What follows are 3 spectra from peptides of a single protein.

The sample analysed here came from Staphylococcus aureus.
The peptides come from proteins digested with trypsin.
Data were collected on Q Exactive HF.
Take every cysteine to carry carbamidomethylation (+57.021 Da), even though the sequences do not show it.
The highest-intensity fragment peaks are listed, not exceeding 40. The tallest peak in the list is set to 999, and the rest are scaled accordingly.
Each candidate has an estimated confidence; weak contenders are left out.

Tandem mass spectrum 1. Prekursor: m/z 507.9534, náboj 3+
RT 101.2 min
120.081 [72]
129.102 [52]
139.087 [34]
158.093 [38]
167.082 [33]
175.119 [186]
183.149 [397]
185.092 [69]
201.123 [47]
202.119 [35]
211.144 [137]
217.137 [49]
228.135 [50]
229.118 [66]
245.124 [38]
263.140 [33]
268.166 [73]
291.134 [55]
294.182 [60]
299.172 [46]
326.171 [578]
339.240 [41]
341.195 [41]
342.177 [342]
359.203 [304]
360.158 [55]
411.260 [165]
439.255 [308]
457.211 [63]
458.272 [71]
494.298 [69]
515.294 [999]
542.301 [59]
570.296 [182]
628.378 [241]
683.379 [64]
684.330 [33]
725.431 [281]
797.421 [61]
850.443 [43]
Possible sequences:
- PIDIMLNPLGVPSR, probability 99%
Identified fragments:
- y1 +R, 175.12
- y3 +PS, 359.20
- y4 +V, 458.27
- y5 +G, 515.29
- y6 +L, 628.38
- y7 +P, 725.43
- y10++ +MLN, 542.30
- b2 +PI, 211.14
- b3 +D, 326.17
- b4 +I, 439.26
- b5 +M, 570.30
- b6 +L, 683.38
- b7 +N, 797.42
- y1-NH3, 158.09
- y2-NH3, 245.12
- y3-H2O, 341.20
- y3-NH3, 342.18
- a2, 183.15
- a4, 411.26
- int(PS-H2O), 167.08
- int(PS), 185.09
- int(ID-CO), 201.12
- int(LN), 228.14
- int(ID), 229.12
- int(PLG), 268.17
- int(DIM), 360.16

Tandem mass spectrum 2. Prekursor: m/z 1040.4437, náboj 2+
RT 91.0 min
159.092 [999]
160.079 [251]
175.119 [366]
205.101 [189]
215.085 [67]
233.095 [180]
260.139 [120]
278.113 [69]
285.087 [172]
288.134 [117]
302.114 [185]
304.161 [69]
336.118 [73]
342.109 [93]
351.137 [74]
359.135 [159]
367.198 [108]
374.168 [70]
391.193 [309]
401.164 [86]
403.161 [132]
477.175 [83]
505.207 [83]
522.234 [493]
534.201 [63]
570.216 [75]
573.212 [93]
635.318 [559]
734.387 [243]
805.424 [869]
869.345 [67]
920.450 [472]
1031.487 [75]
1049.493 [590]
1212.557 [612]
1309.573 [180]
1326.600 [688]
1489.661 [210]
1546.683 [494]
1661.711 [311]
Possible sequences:
- MTWDGYNYEDAVIMSER, probability 99%
Identified fragments:
- y1 +R, 175.12
- y2 +E, 304.16
- y3 +S, 391.19
- y4 +M, 522.23
- y5 +I, 635.32
- y6 +V, 734.39
- y7 +A, 805.42
- y8 +D, 920.45
- y9 +E, 1049.49
- y10 +Y, 1212.56
- y11 +N, 1326.60
- y12 +Y, 1489.66
- y13 +G, 1546.68
- y14 +D, 1661.71
- b2 +MT, 233.10
- b4 +WD, 534.20
- y3-NH3, 374.17
- y4-NH3, 505.21
- y9-H2O, 1031.49
- y11-NH3, 1309.57
- b2-H2O, 215.09
- b3-H2O, 401.16
- b5-H2O, 573.21
- a2, 205.10
- int(TW-CO), 260.14
- int(YN), 278.11
- int(TW), 288.13
- int(WD), 302.11
- int(DGY), 336.12
- int(WDG), 359.14
- int(TWD), 403.16
- int(YNYE), 570.22
- imm. W, 159.09

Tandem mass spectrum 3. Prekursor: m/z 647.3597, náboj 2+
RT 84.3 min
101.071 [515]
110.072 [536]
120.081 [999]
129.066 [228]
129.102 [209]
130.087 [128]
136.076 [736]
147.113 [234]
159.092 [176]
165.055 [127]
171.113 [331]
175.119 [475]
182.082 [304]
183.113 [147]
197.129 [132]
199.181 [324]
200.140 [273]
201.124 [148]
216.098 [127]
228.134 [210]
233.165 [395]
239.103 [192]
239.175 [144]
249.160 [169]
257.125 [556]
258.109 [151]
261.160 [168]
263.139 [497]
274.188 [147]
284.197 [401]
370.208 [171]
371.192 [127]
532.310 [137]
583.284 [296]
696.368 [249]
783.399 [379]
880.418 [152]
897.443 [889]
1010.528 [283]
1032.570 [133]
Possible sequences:
- IGLINSLSSYAR, probability 99%
Identified fragments:
- y1 +R, 175.12
- y5, 583.28
- y6 +L, 696.37
- y7 +S, 783.40
- y8 +N, 897.44
- y9 +I, 1010.53
- b2 +IG, 171.11
- b3 +L, 284.20
- y8-NH3, 880.42
- imm. Y, 136.08

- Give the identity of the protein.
  DNA-directed RNA polymerase subunit beta (rpoB, Q932F8).

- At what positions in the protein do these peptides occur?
  IGLINSLSSYAR (524-535), MTWDGYNYEDAVIMSER (763-779), PIDIMLNPLGVPSR (952-965).

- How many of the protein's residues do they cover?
  Together they cover 43 out of 1183 residues (4%).